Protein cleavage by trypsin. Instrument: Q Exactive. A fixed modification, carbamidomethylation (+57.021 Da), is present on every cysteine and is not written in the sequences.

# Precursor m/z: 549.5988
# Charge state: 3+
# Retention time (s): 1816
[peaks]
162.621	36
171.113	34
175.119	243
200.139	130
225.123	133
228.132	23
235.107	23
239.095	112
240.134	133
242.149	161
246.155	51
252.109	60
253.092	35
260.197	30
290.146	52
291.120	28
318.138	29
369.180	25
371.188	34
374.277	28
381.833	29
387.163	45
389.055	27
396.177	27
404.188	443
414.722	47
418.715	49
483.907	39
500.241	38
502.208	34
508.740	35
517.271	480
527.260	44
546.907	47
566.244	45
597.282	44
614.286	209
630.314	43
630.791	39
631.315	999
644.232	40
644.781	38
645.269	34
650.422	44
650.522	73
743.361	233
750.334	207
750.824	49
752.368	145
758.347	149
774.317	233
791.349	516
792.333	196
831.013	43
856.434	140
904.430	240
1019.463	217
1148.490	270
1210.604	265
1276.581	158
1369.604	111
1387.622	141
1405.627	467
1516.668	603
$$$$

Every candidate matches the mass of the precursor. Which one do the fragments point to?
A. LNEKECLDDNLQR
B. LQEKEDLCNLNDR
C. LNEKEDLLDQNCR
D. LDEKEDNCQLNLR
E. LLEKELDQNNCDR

B, i.e. LQEKEDLCNLNDR. b and y ions matched: 2 for A, 17 for B, 2 for C, 1 for D and 2 for E.

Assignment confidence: 99%
Ion assignments: y1 = 175.119, y2 = 290.146, y3 = 404.188, y4 = 517.271, y5 = 631.315, y6 = 791.349, y6^2 = 396.177, y7 = 904.430, y8 = 1019.463, y9 = 1148.490, y10 = 1276.581, y11 = 1405.627, b2 = 242.149, b3 = 371.188, b6 = 743.361, b7 = 856.434, b8^2 = 508.740, y3-NH3 = 387.163, y4-NH3 = 500.241, y5-NH3 = 614.286, y6-NH3 = 774.317, y9-NH3^2 = 566.244, y11-H2O = 1387.622, y12-NH3 = 1516.668, y12-H2O^2 = 758.347, b2-NH3 = 225.123, internal NL-CO = 200.139, internal NL = 228.132, internal CNLN = 502.208